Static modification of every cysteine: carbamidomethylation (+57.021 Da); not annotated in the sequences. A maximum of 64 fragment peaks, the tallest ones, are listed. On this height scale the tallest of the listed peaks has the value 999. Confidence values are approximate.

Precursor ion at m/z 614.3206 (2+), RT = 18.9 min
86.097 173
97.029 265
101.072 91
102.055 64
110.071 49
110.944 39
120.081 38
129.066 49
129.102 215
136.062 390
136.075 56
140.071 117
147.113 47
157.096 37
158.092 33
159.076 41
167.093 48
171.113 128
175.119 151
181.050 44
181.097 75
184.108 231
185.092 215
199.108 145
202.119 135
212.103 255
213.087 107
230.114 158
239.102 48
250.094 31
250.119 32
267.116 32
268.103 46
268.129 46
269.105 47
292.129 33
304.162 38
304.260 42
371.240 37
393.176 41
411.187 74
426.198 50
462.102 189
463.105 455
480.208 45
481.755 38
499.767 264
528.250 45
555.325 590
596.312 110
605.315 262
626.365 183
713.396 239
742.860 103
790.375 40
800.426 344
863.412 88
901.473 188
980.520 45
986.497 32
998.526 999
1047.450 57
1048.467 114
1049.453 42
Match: QTPTSSAPSPVR (confident)
Modifications: none | Chemical formula: C51H86N16O19 | Intensity explained: 57% | Bonds covered: 8 of 11 | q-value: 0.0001 | From protein: Uncharacterized protein (TGGT1_236560, S7URL5) | Location: 496-507 | Order not shown by the fragments: Q1-T2, P8-S9, P10-V11
Ion assignments: 175.119 -> y1; 371.240 -> y3; 555.325 -> y5; 626.365 -> y6; 713.396 -> y7; 800.426 -> y8; 901.473 -> y9; 998.526 -> y10; 499.767 -> y10++; 230.114 -> b2; 158.092 -> y1-NH3; 980.520 -> y10-H2O; 212.103 -> b2-H2O; 213.087 -> b2-NH3; 411.187 -> b4-NH3; 101.072 -> a1; 202.119 -> a2; 605.315 -> prec-H2O++; 157.096 -> int PS-CO; 159.076 -> int SA; 171.113 -> int TP-CO; 181.097 -> int TP-H2O; 185.092 -> int PS; 199.108 -> int TP

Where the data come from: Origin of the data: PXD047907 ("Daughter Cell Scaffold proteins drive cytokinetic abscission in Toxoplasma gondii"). The analysed material came from Toxoplasma gondii GT1. The study characterises Daughter Cell Scaffold proteins (DCS1, DCS2, PP2A-B2/DCS3) needed for cytokinetic abscission in Toxoplasma gondii tachyzoites. HA-tagged auxin-degradable strains and the parental Tir1 strain were used in anti-HA co-immunoprecipitations, with input and bound fractions analysed by mass spectrometry to find interacting partners. Conditions of this sample: material: tachyzoites. enzyme=trypsin. Source instrument: Q Exactive.